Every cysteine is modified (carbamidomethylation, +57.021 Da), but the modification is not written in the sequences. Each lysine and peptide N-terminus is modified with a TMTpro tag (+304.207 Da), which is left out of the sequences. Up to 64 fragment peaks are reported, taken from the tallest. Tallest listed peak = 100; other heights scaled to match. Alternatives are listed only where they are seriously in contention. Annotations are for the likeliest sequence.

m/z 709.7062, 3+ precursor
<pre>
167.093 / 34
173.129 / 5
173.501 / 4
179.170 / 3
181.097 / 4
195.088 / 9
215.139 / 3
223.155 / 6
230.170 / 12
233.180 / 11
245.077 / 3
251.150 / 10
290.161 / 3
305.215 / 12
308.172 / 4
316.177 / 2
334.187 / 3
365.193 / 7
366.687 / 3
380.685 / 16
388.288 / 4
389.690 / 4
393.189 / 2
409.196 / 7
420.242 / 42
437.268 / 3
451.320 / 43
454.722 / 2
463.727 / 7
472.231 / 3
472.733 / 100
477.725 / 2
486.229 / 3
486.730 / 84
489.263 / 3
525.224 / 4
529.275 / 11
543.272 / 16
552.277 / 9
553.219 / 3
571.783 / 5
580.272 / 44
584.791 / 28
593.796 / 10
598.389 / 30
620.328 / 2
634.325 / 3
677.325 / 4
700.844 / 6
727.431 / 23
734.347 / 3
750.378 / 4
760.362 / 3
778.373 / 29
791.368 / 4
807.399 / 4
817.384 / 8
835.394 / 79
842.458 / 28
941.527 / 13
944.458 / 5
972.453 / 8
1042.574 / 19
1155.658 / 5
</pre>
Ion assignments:
y1 451.32
y2 598.39
y3 727.43
y4 842.46
y5 941.53
y6 1042.57
y7 1155.66
b1 420.24
b2 580.27
b3 677.33
b4 778.37
b5 835.39
b6 972.45
b6(2+) 486.73
b7(2+) 543.27
b8(2+) 593.80
b10(2+) 700.84
b4-H2O 760.36
b5-H2O 817.38
b6-H2O(2+) 477.73
b8-H2O(2+) 584.79
b9-H2O(2+) 634.33
a2 552.28
a4 750.38
a5 807.40
a6 944.46
int. GH-CO 167.09
int. GH 195.09
int. LT 215.14
int. HL-CO 223.16
int. DE 245.08
int. HL 251.15
int. GHL 308.17
int. PTGH 393.19
intact tag 305.22
Best match: DCPTGHLTVDEFK - 99%
Molecular formula: C81[13C]14H149N19[15N]4O29S
Calculated mass: 2126.0963 Da
Mass error: +0.2 ppm
Intensity explained: 72%
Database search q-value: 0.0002
Observed mass: 2126.097 Da
Order not shown by the fragments: none

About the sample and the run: This one is from Rattus norvegicus. Digest: trypsin. Acquisition details: instrument Orbitrap Fusion, fragmentation HCD.